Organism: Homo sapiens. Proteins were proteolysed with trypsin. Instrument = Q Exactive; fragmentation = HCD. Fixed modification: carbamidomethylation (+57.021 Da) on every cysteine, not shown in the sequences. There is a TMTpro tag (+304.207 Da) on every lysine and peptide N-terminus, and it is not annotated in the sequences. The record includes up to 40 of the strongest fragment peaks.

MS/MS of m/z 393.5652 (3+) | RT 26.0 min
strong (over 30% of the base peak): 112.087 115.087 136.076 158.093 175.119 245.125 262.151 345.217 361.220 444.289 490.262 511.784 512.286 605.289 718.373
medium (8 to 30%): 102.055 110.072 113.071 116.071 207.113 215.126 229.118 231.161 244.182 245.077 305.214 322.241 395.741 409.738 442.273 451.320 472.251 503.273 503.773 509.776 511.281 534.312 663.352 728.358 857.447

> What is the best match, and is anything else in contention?
RLDEVSR, 0.99

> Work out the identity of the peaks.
{"y1": 175.119, "y2": 262.151, "y3": 361.220, "y4": 490.262, "y5": 605.289, "y6": 718.373, "b1++": 231.161, "b3++": 345.217, "b4++": 409.738, "y1-NH3": 158.093, "y2-NH3": 245.125, "y4-H2O": 472.251, "int(LD)": 229.118, "int(DE)": 245.077, "Imm-E": 102.055, "Imm-R-NH3": 112.087, "tag ion": 305.214}

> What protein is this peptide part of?
Ribosome-binding protein 1 (RRBP1, Q9P2E9), residues 883 to 889.

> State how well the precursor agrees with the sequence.
Theoretical m/z 393.5653; mass error -0.2 ppm.

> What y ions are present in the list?
y1, y2, y3, y4, y5 and y6.